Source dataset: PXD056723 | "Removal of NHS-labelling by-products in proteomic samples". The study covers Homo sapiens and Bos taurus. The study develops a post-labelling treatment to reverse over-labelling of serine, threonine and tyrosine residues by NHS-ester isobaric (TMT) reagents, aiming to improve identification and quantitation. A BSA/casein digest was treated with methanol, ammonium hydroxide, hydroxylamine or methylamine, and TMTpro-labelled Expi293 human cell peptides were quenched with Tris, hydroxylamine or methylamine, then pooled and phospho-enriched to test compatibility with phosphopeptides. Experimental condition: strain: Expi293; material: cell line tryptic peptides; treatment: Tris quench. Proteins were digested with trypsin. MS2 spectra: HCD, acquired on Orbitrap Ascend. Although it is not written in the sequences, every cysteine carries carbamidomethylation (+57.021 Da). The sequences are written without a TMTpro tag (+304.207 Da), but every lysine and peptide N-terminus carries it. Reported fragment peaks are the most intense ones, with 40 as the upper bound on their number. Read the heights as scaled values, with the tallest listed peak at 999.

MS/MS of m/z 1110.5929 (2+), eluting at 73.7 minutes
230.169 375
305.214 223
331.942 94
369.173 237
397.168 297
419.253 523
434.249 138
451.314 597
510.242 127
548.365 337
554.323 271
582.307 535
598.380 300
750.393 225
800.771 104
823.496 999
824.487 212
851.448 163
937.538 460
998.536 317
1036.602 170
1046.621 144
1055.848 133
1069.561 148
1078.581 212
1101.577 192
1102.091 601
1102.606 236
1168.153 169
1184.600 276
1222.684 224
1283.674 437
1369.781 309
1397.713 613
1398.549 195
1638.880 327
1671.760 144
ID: NYPATFWVNPQFK
Posterior probability: 99%
Alternatives: none close
Elemental formula: C95[13C]14H156N20[15N]4O25
Mass error: -14.1 ppm
Cleavages seen: 10 of 12
Observed mass: 2219.171 Da
Interpreted peaks: 823.496: y4, 1397.713: b9, 1102.091: precursor-17(2+), 451.314: y1, 582.307: b2, 419.253: b1, 937.538: y5, 1283.674: b8, 1638.880: y11, 998.536: b6, 1369.781: y8, 598.380: y2, 1184.600: b7, 554.323: a2, 750.393: b4, 1222.684: y7, 305.214: intact tag, 1101.577: precursor-18(2+), 1036.602: y6, 851.448: b5